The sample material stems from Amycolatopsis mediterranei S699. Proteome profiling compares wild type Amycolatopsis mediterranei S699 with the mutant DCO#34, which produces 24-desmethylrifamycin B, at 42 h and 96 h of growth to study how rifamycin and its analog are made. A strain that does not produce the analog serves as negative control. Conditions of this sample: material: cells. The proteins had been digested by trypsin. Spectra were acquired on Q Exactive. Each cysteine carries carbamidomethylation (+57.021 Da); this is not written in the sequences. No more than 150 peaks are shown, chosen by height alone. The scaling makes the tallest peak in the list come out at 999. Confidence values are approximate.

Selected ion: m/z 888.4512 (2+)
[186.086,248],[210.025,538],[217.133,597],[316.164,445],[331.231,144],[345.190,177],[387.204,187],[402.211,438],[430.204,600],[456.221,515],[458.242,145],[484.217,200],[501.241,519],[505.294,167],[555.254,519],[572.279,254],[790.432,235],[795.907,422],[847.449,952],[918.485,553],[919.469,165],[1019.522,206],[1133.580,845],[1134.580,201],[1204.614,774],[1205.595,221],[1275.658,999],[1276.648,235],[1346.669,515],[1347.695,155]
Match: MGVVNAWEDPAFAAAVK (prob. 60%)
Precursor neutral mass: 1774.888 Da
Fragment ions: 316.164 is internal PAF, 387.204 is b4, 484.217 is b5-NH3, 501.241 is b5, 555.254 is b6-NH3, 572.279 is b6, 1204.614 is y11, 1275.658 is y12